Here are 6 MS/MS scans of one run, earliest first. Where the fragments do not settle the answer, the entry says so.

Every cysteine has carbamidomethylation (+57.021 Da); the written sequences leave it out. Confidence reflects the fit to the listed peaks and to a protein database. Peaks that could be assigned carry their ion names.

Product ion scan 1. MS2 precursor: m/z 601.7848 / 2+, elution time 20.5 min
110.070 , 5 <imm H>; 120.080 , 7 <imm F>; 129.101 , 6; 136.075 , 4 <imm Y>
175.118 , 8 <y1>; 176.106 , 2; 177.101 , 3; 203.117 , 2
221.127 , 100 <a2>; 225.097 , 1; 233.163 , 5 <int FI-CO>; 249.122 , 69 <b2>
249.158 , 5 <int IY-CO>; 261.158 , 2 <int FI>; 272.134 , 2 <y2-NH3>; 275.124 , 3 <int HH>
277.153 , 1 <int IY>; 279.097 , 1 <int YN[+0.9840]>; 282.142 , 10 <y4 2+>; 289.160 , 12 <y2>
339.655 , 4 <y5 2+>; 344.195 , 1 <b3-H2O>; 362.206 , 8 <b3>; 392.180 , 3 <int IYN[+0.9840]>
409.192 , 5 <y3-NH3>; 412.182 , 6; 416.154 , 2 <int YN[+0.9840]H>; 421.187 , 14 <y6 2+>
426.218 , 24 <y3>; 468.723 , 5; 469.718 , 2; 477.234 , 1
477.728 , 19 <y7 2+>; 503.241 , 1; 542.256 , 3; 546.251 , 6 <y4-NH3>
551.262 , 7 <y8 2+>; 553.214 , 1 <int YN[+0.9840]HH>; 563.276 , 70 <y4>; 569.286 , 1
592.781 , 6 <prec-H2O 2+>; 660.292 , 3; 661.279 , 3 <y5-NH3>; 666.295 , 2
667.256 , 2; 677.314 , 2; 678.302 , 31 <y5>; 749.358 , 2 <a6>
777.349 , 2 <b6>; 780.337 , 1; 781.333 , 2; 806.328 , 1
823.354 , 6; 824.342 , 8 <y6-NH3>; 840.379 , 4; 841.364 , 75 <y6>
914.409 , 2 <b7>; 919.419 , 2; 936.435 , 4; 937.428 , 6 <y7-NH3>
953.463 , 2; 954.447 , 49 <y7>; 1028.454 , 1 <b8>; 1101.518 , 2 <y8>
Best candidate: TFIYN[+0.9840]HHNR 0.99
Molecular formula: C54H75N17O15; Calculated monoisotopic mass: 1201.5629 Da; Source protein: Glutamate--tRNA ligase (gltX, A5FL73)

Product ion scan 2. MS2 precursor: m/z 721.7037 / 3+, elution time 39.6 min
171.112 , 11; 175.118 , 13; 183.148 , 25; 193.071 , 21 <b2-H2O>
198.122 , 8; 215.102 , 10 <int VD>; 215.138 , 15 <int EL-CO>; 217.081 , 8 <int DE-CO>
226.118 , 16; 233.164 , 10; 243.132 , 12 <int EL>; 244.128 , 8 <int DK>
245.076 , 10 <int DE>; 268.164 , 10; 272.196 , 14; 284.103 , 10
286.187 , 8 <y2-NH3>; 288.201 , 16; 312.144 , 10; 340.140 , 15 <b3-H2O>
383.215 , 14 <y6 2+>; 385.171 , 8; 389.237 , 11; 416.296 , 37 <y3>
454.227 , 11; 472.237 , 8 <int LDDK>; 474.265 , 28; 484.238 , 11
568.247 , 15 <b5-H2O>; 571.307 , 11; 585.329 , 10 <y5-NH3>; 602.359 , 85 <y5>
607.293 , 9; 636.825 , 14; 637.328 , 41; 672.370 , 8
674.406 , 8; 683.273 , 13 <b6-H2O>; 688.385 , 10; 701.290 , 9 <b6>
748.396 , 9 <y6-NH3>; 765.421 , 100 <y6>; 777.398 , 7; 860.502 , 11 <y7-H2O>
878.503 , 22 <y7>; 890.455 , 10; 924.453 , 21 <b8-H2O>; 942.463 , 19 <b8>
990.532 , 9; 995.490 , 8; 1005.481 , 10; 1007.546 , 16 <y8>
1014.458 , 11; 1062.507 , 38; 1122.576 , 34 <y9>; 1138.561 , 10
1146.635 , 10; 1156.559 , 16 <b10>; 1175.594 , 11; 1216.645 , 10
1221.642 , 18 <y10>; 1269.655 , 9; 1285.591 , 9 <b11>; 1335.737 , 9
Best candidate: GH[+15.9949]FLDDKLVDELYGEIRK 0.35

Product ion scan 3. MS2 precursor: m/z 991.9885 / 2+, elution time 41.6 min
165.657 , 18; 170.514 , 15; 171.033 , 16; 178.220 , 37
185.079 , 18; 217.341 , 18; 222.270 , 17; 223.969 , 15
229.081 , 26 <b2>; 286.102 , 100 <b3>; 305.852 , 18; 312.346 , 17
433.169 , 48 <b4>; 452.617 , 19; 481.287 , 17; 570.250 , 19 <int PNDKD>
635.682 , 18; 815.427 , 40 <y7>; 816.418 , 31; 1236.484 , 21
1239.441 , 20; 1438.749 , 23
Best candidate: [+42.0106]-DAGFIYFGAALPNDKDVK 0.40

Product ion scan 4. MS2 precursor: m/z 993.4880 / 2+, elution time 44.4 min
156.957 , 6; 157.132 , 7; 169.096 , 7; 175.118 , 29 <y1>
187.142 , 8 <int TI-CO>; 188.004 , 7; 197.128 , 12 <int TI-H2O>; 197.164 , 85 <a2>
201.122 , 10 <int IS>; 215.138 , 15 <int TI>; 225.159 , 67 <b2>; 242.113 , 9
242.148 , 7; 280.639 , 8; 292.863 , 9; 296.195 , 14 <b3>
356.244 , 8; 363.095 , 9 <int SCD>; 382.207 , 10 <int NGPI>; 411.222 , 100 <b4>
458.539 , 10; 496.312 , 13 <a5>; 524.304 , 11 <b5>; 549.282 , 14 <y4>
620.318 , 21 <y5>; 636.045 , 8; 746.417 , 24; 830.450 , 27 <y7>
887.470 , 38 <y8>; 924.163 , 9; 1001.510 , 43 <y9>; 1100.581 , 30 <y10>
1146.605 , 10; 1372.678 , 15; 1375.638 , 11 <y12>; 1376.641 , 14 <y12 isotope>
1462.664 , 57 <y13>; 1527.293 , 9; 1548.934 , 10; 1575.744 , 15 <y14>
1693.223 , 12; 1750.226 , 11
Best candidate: [+26.0157]-VVADISCDVNGPIACTIR 0.85
Calculated monoisotopic mass: 1984.9710 Da; Source protein: Saccharopine dehydrogenase [NAD(+), L-lysine-forming] (Fjoh_4787, A5FAH7)

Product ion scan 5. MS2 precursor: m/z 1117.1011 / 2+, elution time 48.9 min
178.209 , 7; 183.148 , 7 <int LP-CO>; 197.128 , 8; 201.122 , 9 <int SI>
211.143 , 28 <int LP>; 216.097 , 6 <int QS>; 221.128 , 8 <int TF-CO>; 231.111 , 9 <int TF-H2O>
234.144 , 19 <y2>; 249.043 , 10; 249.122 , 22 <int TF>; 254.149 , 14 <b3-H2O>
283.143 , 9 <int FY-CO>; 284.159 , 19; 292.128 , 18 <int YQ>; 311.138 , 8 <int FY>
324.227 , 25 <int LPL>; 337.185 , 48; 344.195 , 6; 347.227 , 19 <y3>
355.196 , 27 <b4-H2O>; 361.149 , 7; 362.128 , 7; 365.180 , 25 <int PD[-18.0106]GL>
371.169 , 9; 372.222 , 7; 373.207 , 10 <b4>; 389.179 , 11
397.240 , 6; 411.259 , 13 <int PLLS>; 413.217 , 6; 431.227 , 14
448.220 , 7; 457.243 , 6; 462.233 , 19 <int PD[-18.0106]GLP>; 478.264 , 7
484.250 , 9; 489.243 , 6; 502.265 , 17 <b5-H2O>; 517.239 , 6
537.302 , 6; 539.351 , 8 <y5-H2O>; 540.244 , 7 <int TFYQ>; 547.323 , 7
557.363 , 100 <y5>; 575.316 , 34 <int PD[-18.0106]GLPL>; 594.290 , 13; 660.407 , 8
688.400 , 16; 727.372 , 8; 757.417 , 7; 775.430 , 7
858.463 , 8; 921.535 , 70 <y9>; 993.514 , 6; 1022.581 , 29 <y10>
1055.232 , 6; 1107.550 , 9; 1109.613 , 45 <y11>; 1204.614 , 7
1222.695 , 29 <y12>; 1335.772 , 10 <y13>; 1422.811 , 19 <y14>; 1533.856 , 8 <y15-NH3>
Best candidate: ASITFYQSLLSTPD[-18.0106]GLPLLSK 0.85
Molecular formula: C104H165N23O31; Calculated monoisotopic mass: 2232.2042 Da; Source protein: Beta-lactamase (Fjoh_4807, A5FAG4)

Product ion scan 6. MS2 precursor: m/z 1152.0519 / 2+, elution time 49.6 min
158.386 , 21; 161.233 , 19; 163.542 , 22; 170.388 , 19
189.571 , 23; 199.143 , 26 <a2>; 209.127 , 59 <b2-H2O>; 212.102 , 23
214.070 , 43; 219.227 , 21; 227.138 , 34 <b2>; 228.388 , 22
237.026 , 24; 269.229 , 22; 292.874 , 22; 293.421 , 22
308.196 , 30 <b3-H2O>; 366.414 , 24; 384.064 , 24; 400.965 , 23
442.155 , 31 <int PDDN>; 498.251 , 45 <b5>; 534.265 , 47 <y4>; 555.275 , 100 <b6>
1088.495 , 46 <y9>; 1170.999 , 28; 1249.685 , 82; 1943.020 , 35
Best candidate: [+26.0157]-VTVDGGIFLDATPDDNIWNSK 0.40

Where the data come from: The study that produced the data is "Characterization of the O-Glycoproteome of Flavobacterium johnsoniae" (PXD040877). Taxonomy: Flavobacterium johnsoniae UW101. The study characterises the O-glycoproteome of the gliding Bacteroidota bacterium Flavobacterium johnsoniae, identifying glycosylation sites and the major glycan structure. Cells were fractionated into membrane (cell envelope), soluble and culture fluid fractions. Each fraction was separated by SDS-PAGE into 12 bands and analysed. The sample: strain: UW101; material: soluble fraction; extract: SDS-PAGE gel bands, trypsin digest. Enzyme used for proteolysis: trypsin. The instrument was Orbitrap Fusion Lumos.